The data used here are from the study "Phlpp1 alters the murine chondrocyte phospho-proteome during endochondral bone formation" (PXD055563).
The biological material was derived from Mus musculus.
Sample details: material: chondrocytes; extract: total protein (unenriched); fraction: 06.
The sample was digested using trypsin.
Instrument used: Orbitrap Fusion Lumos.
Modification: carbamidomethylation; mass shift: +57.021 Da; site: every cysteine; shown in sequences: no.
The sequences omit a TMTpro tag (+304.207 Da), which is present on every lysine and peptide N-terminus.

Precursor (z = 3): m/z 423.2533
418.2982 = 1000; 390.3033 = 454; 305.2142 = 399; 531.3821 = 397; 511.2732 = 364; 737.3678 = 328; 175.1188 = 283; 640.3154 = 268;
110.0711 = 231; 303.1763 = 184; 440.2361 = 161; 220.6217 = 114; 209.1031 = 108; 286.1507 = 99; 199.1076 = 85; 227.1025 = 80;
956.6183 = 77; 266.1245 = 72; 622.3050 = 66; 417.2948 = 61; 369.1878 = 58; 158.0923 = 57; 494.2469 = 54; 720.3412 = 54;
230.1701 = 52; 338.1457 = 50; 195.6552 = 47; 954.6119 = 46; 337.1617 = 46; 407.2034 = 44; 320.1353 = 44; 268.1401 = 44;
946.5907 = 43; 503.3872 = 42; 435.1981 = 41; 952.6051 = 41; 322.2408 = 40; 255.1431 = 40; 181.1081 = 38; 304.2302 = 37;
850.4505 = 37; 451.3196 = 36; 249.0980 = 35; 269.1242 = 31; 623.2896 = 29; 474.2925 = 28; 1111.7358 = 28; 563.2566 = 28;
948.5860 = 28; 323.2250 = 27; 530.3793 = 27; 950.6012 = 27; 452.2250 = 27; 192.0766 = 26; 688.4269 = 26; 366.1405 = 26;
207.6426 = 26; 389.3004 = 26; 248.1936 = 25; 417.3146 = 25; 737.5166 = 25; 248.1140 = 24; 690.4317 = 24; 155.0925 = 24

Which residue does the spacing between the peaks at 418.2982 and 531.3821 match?
A residue mass of 113.0841, that of leucine or isoleucine (L/I), matches the observed gap of 113.0839.

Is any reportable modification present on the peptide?
None to report.

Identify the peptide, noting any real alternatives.
* ILPEAHQR, firm

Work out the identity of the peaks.
110.07 imm H; 158.09 y1-NH3; 175.12 y1; 181.11 internal AH-CO; 199.11 internal PE-CO; 209.10 internal AH; 220.62 y3(2+); 227.10 internal PE; 266.12 internal HQ; 286.15 y2-NH3; 303.18 y2; 305.21 whole tag; 320.14 internal EAH-H2O; 337.16 internal AHQ; 338.15 internal EAH; 369.19 y6(2+); 390.30 a1; 418.30 b1; 435.20 internal PEAH; 440.24 y3; 494.25 y4-NH3; 503.39 a2; 511.27 y4; 531.38 b2; 563.26 internal PEAHQ; 622.31 y5-H2O; 623.29 y5-NH3; 640.32 y5; 720.34 y6-NH3; 737.37 y6; 850.45 y7

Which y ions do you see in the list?
y1, y2, y3, y4, y5, y6 and y7.

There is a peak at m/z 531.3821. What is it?
That peak, m/z 531.3821, is b2: the first 2 residues (IL), charge 1+.

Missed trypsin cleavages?
It has none.

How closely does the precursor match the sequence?
Theoretical m/z = 423.2529, thus error = +0.9 ppm.